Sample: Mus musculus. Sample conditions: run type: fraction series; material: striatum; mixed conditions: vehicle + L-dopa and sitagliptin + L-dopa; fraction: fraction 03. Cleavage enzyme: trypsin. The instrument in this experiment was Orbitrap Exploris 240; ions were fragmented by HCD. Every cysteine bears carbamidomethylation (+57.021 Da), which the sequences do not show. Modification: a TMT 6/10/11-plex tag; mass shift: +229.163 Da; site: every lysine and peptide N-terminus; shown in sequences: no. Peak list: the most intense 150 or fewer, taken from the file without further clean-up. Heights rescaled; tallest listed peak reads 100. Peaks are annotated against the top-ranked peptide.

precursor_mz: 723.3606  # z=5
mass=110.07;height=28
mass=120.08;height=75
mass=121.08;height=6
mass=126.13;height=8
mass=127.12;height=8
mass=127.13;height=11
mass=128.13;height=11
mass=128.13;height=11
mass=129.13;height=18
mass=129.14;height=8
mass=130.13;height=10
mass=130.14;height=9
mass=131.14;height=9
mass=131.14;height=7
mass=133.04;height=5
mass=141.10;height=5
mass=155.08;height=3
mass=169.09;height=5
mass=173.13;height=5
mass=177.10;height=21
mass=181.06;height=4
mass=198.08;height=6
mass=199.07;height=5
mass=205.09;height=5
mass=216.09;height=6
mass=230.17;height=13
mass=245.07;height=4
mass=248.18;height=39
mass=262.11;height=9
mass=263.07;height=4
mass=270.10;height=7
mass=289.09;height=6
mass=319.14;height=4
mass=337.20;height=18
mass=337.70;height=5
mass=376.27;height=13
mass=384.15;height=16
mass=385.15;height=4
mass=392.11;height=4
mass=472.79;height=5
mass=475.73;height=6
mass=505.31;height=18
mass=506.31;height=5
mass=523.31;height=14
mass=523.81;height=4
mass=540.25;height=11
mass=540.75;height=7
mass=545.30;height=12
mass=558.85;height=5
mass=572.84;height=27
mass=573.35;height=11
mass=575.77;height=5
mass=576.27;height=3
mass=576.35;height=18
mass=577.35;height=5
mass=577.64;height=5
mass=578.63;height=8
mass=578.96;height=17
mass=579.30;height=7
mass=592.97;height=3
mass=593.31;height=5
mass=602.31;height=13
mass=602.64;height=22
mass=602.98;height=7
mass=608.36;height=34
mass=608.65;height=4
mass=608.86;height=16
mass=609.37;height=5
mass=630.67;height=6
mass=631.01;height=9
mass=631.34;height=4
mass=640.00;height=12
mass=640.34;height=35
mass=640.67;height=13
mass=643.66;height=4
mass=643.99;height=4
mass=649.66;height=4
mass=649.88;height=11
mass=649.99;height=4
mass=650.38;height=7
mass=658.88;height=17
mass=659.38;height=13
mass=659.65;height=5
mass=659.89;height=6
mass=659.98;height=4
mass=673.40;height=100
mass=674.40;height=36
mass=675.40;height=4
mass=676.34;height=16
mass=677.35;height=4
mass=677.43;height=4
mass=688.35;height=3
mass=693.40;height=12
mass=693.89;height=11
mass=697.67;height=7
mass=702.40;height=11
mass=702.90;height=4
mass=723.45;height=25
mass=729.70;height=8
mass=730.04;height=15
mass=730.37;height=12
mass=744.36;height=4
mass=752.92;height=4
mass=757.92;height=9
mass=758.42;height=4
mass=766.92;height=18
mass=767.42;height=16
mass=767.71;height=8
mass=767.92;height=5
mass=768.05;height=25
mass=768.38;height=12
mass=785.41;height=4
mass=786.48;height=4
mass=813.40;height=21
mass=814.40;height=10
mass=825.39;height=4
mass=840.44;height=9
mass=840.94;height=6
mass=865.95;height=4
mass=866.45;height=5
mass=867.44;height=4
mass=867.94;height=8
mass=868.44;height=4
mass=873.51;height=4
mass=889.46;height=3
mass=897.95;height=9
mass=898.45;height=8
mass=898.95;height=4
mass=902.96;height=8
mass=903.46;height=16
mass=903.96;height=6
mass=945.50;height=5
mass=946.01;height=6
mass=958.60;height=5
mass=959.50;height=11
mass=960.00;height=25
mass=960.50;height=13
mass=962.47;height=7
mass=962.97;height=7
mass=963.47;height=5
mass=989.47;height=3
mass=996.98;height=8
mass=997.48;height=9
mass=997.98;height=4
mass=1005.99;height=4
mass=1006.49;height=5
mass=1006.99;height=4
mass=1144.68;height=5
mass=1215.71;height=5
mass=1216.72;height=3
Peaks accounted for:
ion	m/z
y1	376.27
y2	505.31
y3	576.35
y4	673.40
y4++	337.20
y5	786.48
y6	873.51
b4++	472.79
b5++	523.31
b6	1144.68
b6++	572.84
b7	1215.71
b7++	608.36
b8++	658.88
b9++	702.40
b10++	766.92
b11++	840.44
b12++	897.95
b13++	962.47
b14++	1005.99
b8-H2O++	649.88
b9-H2O++	693.40
b10-H2O++	757.92
b14-H2O++	996.98
int CAG	289.09
int EM(+15.99)D	392.11
imm. C(cam)	133.04
whole tag	230.17
reporter	126.13
reporter	127.12
reporter	127.13
reporter	128.13
reporter	128.13
reporter	129.13
reporter	129.14
reporter	130.13
reporter	130.14
reporter	131.14
reporter	131.14
y4++ 13C	337.70
y2 13C	506.31
b5++ 13C	523.81
b6++ 13C	573.35
y3 13C	577.35
b7++ 13C	608.86
b7++ 13C2	609.37
b8-H2O++ 13C	650.38
b8++ 13C	659.38
b8++ 13C2	659.89
y4 13C	674.40
y4 13C2	675.40
b9-H2O++ 13C	693.89
b9++ 13C	702.90
b10-H2O++ 13C	758.42
b10++ 13C	767.42
b10++ 13C2	767.92
b11++ 13C	840.94
b12++ 13C	898.45
b12++ 13C2	898.95
b13++ 13C	962.97
b13++ 13C2	963.47
b14-H2O++ 13C	997.48
b14-H2O++ 13C2	997.98
b14++ 13C	1006.49
b14++ 13C2	1006.99
b7 13C	1216.72
ID: KVEETVATSEM(+15.99)DESLECAGAQSLPAEK, 99%
PTMs: oxidation on M11
Chemical formula: C143[13C]12H257N34[15N]3O56S2
Calculated mass: 3611.8155 Da
Precursor error: -13.5 ppm
Backbone bonds with an ion: 17 of 26
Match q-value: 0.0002
Precursor neutral mass: 3611.767 Da
Residues whose order the peaks leave open: K1-E4, L15-Q21